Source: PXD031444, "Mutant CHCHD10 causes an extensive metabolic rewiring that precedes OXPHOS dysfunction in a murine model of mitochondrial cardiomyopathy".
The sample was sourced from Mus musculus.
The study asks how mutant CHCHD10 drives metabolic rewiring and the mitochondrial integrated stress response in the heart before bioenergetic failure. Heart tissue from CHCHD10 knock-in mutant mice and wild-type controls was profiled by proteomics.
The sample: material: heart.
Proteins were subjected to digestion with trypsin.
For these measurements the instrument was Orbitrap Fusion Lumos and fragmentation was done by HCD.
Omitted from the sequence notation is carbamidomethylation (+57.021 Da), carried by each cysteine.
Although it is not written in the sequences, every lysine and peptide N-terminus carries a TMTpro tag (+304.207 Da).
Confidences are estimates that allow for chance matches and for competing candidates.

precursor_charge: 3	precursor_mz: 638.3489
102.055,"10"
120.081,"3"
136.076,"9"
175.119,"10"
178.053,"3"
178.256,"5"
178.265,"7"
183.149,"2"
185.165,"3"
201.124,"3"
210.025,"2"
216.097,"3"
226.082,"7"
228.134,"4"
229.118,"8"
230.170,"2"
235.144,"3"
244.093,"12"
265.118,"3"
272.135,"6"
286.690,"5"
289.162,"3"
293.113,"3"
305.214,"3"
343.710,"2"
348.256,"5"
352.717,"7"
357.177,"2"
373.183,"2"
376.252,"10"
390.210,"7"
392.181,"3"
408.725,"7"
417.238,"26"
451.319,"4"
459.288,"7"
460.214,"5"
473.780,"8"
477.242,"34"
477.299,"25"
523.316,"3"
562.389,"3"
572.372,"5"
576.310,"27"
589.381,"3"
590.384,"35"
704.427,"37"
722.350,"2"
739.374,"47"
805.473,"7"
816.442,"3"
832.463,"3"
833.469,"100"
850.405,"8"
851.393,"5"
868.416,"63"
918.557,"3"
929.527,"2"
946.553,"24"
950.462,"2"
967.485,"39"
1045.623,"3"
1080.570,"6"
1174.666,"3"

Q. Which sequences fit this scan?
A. {"ATLNELVEYVSTNR": "near certain, 99%"}

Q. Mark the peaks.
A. 102.055 -> imm. E, 136.076 -> imm. Y, 175.119 -> y1, 201.124 -> internal-VE-CO, 216.097 -> internal-TN, 226.082 -> internal-NE-H2O, 228.134 -> internal-LN, 229.118 -> internal-VE, 244.093 -> internal-NE, 265.118 -> internal-EY-CO, 272.135 -> y2-NH3, 289.162 -> y2, 293.113 -> internal-EY, 305.214 -> tag ion, 348.256 -> a1, 357.177 -> internal-LNE, 373.183 -> y3-NH3, 376.252 -> b1, 390.210 -> y3, 392.181 -> internal-VEY, 459.288 -> b2-H2O, 460.214 -> y4-NH3, 477.242 -> y4, 477.299 -> b2, 562.389 -> a3, 572.372 -> b3-H2O, 576.310 -> y5, 590.384 -> b3, 704.427 -> b4, 722.350 -> y6-NH3, 739.374 -> y6, 805.473 -> a5, 816.442 -> b5-NH3, 833.469 -> b5, 850.405 -> y7-H2O, 851.393 -> y7-NH3, 868.416 -> y7, 918.557 -> a6, 929.527 -> b6-NH3, 946.553 -> b6, 950.462 -> y8-NH3, 967.485 -> y8, 1045.623 -> b7, 1080.570 -> y9, 1174.666 -> b8